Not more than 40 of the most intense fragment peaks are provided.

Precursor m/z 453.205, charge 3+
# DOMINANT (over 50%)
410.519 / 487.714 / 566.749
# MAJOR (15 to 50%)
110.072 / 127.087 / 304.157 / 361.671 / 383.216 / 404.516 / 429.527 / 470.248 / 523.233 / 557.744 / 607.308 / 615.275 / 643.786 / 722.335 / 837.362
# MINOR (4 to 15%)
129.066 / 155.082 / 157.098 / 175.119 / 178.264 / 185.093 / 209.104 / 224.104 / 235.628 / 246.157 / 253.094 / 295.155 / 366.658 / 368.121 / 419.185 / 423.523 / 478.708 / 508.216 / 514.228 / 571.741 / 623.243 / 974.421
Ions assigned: 175.12 [y1 +R]; 246.16 [y2 +A]; 383.22 [y3 +H]; 470.25 [y4 +S]; 235.63 [y4²⁺]; 607.31 [y5 +H]; 304.16 [y5²⁺]; 722.34 [y6 +D]; 361.67 [y6²⁺]; 837.36 [y7 +D]; 419.19 [y7²⁺]; 974.42 [y8 +H]; 487.71 [y8²⁺]; 523.23 [y9²⁺ +A]; 566.75 [y10²⁺ +S]; 615.28 [y11²⁺ +P]; 410.52 [y11³⁺]; 643.79 [y12²⁺ +G]; 429.53 [y12³⁺]; 129.07 [b2 +AG]; 295.16 [y5-H2O²⁺]; 478.71 [y8-H2O²⁺]; 514.23 [y9-H2O²⁺]; 557.74 [y10-H2O²⁺]; 127.09 [int(GP-CO)]; 155.08 [int(GP)]; 157.10 [int(PS-CO)]; 185.09 [int(PS)]; 209.10 [int(AH)]; 253.09 [int(HD)]; 368.12 [int(HDD)]; 508.22 [int(PSAHD)]; 623.24 [int(PSAHDD)]; 110.07 [Imm-H]
ID: AGPSAHDDHSHAR, 0.99
Cleavages seen: 12 of 12 | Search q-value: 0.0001 | Protein match: Cytochrome c oxidase subunit 1 (ctaD, Q2KBM2) | Protein's organism: Rhizobium etli

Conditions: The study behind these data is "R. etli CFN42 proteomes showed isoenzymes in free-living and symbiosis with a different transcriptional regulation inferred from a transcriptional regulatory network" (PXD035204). The specimen is from Rhizobium etli CFN 42. Proteolytic enzyme: trypsin. Fragment spectra were generated by HCD and measured on LTQ.